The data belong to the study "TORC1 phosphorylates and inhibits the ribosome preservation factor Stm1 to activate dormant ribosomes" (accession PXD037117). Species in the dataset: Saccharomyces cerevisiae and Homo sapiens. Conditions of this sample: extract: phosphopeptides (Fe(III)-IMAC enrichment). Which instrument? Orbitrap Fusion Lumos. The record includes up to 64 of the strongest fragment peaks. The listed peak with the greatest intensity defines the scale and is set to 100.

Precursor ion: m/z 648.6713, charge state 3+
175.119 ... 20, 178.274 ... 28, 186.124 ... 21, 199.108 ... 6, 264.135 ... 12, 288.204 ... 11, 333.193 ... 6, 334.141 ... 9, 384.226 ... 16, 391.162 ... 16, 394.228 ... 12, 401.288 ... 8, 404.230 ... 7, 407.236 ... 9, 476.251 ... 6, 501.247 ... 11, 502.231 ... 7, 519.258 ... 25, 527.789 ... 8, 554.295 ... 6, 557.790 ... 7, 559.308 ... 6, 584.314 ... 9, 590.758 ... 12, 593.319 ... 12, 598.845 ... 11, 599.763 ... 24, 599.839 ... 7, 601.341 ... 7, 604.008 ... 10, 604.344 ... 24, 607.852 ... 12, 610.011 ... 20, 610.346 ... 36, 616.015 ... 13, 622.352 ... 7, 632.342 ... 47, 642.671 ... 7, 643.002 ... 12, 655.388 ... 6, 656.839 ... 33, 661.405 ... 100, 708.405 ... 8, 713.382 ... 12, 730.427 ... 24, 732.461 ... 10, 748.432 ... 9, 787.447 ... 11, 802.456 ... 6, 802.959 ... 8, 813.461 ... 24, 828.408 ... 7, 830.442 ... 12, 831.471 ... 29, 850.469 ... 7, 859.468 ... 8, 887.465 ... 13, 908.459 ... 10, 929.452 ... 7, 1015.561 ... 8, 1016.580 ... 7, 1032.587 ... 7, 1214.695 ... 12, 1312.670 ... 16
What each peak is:
mz,ion
175.119,y1+
288.204,y2+
401.288,y3+
661.405,y5+
828.408,y6+
929.452,y7+
557.790,y9++
1312.670,y11+
656.839,y11++
713.382,y12++
908.459,y16++
186.124,b2+
333.193,b3+
404.230,b4+
519.258,b5+
632.342,b6+
830.442,b8+
887.465,b9+
1015.561,b10+
730.427,y6-H3PO4+
831.471,y7-H3PO4+
1214.695,y11-H3PO4+
607.852,y11-H3PO4++
859.468,y16-H3PO4++
501.247,b5-H2O+
502.231,b5-NH3+
593.319,b12-H3PO4++
604.344,a6+
802.456,a8+
616.015,precursor-H3PO4+++
642.671,precursor-H2O+++
643.002,precursor-NH3+++
199.108,internal PT
334.141,internal FAD
384.226,internal PTGK
391.162,internal GFAD
1016.580,b10+ isotope
Proposed peptide: KGFADIPTGKTS[Phospho]PYILR
Estimated confidence: 95%
Chemical formula: C86H139N22O27P
Mass error: +0.2 ppm
Backbone bonds with an ion: 14 of 16
Neutral mass: 1942.992 Da
Order not fixed by the main ion series: P7-T8, P13-Y14